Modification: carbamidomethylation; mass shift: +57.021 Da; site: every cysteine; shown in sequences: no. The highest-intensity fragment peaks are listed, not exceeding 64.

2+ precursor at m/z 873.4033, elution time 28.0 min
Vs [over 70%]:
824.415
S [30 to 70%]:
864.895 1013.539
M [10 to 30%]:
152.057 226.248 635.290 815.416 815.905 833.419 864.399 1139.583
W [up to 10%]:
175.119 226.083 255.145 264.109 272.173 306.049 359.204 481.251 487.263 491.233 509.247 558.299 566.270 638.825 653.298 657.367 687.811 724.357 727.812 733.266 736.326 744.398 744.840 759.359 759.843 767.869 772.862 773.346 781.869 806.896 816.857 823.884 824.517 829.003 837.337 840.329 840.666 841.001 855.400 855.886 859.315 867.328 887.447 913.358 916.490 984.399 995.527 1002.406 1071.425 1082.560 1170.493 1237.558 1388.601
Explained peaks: 824.42 p-H3PO4++, 1013.54 y10, 864.90 p-NH3++, 635.29 b7-H3PO4, 864.40 p-H2O++, 1139.58 y12-H3PO4, 773.35 y15++, 687.81 y13++, 509.25 b5, 558.30 y5, 744.40 y7, 359.20 y3, 816.86 y16++, 1237.56 y12, 481.25 a5, 272.17 y2, 1082.56 y11-H3PO4, 733.27 b7, 657.37 y6, 566.27 b6, 724.36 y15-H3PO4++, 767.87 y16-H3PO4++, 1002.41 b10, 638.83 y13-H3PO4++, 175.12 y1, 995.53 y10-H2O, 255.15 y2-NH3, 916.49 y9, 744.84 y14++, 487.26 y4, 1170.49 b12-H2O, 913.36 b9-H2O, 1071.43 b11-H2O, 491.23 b5-H2O, 984.40 b10-H2O, 736.33 y14-NH3++
Candidate sequences:
1. ISGNHGS(+79.97)PTASVAQSPR (confidence 99%)
Modified residues: phosphorylation on S7
Calculated mass: 1744.7894 Da
Precursor error: +1.5 ppm
Matched intensity: 72%
Backbone bonds with an ion: 15 of 16
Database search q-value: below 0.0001
Neutral mass: 1744.792 Da
Stretches of unproven order: T9-A10

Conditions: In terms of species, the sample is from Arabidopsis thaliana. The sample: strain: Col-0; genotype: wild type; material: shoot; treatment: abscisic acid (ABA); dose: 50 µM; time: 90 min; extract: phosphopeptide enrichment (HAMMOC). Proteolysis was carried out with trypsin. MS2 spectra: HCD, acquired on Q Exactive.